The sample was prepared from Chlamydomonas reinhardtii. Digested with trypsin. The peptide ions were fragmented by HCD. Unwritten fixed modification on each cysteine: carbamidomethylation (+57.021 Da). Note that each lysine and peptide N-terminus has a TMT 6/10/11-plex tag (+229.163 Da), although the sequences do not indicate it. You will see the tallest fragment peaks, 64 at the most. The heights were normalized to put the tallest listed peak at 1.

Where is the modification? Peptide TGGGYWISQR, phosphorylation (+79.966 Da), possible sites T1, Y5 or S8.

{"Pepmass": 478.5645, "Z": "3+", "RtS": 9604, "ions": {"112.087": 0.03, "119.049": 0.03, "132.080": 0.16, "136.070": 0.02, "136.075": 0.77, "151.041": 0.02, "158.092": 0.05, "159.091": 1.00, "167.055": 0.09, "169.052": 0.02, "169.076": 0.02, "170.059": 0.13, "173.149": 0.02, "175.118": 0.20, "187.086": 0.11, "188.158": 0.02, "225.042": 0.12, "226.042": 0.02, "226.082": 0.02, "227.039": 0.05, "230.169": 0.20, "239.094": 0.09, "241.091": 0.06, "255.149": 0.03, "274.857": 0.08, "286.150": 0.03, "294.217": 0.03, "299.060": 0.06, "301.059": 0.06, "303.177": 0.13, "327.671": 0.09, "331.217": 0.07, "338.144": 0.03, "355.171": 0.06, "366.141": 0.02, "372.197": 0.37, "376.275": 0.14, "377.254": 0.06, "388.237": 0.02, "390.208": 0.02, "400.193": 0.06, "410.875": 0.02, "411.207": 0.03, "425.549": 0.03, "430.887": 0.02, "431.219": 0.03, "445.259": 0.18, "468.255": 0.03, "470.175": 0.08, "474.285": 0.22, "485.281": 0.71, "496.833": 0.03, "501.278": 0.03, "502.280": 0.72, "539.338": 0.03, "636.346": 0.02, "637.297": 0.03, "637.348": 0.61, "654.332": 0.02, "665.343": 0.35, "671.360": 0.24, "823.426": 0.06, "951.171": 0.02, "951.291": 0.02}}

Localization to S8 is in line with y3 at 470.175 and b5 at 665.343; localization to Y5 is not. For b3 at 445.259, b4 at 502.280 and b5 at 665.343, S8 gives a match and placement on T1 gives none. The modification sits at S8, so the peptide is TGGGYWIS(ph)QR.

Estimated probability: 0.99
Labelled peaks:
159.09: imm(W)
136.08: imm(Y)
502.28: b4
485.28: y4-98
637.35: a5
372.20: y3-98
665.34: b5
671.36: y5-98
474.29: a4
230.17: whole tag
175.12: y1
445.26: b3
303.18: y2
470.18: y3
331.22: b1
158.09: y1-17
112.09: imm(R-17)
286.15: y2-17
388.24: b2